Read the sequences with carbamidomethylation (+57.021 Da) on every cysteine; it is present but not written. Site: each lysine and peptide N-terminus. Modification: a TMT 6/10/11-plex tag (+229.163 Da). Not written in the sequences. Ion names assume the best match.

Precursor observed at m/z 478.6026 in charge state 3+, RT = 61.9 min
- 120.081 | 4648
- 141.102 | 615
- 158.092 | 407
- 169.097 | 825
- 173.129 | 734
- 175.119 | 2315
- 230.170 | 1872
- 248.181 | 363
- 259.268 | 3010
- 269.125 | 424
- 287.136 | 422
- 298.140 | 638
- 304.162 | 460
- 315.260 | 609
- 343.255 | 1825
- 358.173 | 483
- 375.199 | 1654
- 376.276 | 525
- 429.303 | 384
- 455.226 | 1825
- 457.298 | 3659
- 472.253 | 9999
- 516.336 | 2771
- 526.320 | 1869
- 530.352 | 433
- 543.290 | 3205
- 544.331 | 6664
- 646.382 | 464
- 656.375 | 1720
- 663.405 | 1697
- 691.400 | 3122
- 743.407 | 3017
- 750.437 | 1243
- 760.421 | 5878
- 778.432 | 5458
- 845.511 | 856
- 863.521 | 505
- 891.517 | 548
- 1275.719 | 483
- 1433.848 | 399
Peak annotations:
m/z 175.12: y1 +R
m/z 304.16: y2 +E
m/z 375.20: y3 +A
m/z 472.25: y4 +P
m/z 543.29: y5 +A
m/z 656.38: y6 +L
m/z 743.41: y7 +S
m/z 343.26: b1 +L
m/z 457.30: b2 +N
m/z 544.33: b3 +S
m/z 691.40: b4 +F
m/z 778.43: b5 +S
m/z 891.52: b6 +L
m/z 158.09: y1-NH3
m/z 287.14: y2-NH3
m/z 358.17: y3-NH3
m/z 455.23: y4-NH3
m/z 526.32: b3-H2O
m/z 760.42: b5-H2O
m/z 315.26: a1
m/z 429.30: a2
m/z 516.34: a3
m/z 663.41: a4
m/z 750.44: a5
m/z 863.52: a6
m/z 141.10: internal-AP-CO
m/z 169.10: internal-AP
m/z 298.14: internal-PAE
m/z 120.08: imm(F)
m/z 230.17: whole tag
Match: LNSFSLAPAER
Posterior probability: 50%
Lower-ranked matches: LNSFSIAPAER (50%)
Measured neutral mass: 1432.786 Da

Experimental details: The origin of the sample is Bacillus subtilis PY79. The digestion used trypsin. The peptides were measured on Orbitrap Fusion.